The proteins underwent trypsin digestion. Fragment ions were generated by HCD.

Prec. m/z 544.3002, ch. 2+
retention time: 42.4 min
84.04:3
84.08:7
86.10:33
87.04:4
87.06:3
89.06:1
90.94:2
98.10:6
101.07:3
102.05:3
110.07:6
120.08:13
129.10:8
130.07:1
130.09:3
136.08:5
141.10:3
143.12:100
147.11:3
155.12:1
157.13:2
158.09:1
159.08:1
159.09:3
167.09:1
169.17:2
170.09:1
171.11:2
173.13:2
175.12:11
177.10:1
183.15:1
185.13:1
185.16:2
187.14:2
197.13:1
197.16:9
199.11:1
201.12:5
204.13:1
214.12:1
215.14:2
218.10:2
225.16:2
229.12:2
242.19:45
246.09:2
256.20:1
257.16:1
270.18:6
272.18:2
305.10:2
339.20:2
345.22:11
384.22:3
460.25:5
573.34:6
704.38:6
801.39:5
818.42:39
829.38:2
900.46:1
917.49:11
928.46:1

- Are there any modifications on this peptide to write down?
  Yes, as follows: carbamidomethylation on the N-terminus.

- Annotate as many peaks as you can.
  y1 at 175.12, y3 at 345.22, y4 at 460.25, y5 at 573.34, y6 at 704.38, y7 at 818.42, y8 at 917.49, b1 at 171.11, b2 at 270.18, b3 at 384.22, y1-17 at 158.09, y2-17 at 257.16, y7-17 at 801.39, y8-17 at 900.46, a1 at 143.12, a2 at 242.19, int. LD-28 at 201.12, int. VN at 214.12, int. NM-28 at 218.10, int. LD at 229.12, int. NM at 246.09, imm(L/I) at 86.10, imm(N) at 87.06

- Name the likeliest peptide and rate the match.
  [Carbamidomethyl]-LVNMLDAVR
P(correct): 0.85
Close rivals: none of these 0.15

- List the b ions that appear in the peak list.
  b1, b2 and b3.

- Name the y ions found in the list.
  y1, y3, y4, y5, y6, y7 and y8.

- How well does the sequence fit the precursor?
  By calculation the m/z is 544.3001, which means an error of +0.3 ppm.